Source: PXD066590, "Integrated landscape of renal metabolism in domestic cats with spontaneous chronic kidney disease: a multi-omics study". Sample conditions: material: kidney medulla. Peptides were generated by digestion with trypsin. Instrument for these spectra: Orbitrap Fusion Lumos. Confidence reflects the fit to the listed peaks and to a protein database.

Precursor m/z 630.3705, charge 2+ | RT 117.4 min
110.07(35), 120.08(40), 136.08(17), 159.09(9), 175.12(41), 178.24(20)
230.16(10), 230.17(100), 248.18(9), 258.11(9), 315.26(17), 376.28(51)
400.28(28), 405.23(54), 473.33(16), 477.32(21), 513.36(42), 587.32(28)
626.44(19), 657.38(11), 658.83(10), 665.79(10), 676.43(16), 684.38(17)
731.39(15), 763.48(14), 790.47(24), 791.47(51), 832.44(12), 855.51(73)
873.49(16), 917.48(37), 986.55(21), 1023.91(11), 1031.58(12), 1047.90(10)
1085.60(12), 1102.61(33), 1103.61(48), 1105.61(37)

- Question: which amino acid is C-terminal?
  R = arginine.

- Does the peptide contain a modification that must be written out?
  Yes, it bears a TMT 6/10/11-plex tag on the N-terminus.

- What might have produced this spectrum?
  [TMT6plex]-IGLINDMVR
Estimated confidence: 0.99

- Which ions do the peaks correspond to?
  230.17 -> intact tag, 855.51 -> b6, 405.23 -> y3, 513.36 -> b3, 175.12 -> y1, 917.48 -> y8, 400.28 -> b2, 986.55 -> b7, 626.44 -> b4, 315.26 -> a1

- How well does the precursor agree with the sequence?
  The m/z should be 630.3708 in theory, so the error is -0.5 ppm.

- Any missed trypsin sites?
  No, none.

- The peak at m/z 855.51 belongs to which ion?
  The m/z 855.51 peak is b6, meaning the first 6 residues (IGLIND), charge 1+.

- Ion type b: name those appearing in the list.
  b2, b3, b4, b6 and b7.